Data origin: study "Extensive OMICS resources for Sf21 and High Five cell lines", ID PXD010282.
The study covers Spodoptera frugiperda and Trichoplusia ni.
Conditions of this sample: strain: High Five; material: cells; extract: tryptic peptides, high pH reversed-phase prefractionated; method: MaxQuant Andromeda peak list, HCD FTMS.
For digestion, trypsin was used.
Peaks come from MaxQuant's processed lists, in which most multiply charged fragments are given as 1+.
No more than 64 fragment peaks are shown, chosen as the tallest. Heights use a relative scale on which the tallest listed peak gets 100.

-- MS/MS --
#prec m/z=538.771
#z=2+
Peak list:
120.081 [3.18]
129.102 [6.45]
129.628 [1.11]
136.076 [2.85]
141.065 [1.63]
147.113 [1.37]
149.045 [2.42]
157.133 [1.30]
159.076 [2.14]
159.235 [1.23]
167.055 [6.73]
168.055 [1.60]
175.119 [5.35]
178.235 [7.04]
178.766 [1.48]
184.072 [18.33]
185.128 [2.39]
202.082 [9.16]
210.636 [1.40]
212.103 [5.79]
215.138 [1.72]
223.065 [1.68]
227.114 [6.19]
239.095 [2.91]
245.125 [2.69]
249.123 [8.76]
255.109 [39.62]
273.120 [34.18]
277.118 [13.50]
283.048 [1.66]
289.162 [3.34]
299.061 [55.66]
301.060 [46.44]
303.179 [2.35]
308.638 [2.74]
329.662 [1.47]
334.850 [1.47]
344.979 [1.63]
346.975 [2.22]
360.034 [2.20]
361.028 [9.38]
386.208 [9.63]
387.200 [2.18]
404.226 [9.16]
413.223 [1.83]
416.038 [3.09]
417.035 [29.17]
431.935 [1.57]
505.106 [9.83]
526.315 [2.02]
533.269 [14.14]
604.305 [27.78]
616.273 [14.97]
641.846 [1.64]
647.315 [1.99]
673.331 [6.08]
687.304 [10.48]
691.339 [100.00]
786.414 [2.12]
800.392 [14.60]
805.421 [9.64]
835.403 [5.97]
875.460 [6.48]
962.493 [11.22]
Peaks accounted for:
175.119 → y1 +R
303.179 → y3 +GA
404.226 → y4 +T
533.269 → y5 +E
604.305 → y6 +A
691.339 → y7 +S
875.460 → y9 +AL
962.493 → y10 +S
202.082 → b2 +[Carbamyl]-AS
273.120 → b3 +A
386.208 → b4 +L
387.200 → y4-NH3
673.331 → y7-H2O
786.414 → y8-H2O
184.072 → b2-H2O
255.109 → b3-H2O
245.125 → a3
141.065 → int. SA-H2O
157.133 → int. AL-CO
159.076 → int. SA
185.128 → int. AL
Possible identities:
#1 [Carbamyl]-ASALSAETGAR: fairly high
Modified residues: carbamylation on the N-terminus | Calculated monoisotopic mass: 1075.5258 Da | Bond coverage: 9 of 10 | Precursor neutral mass: 1075.527 Da | Order not shown by the fragments: G9-A10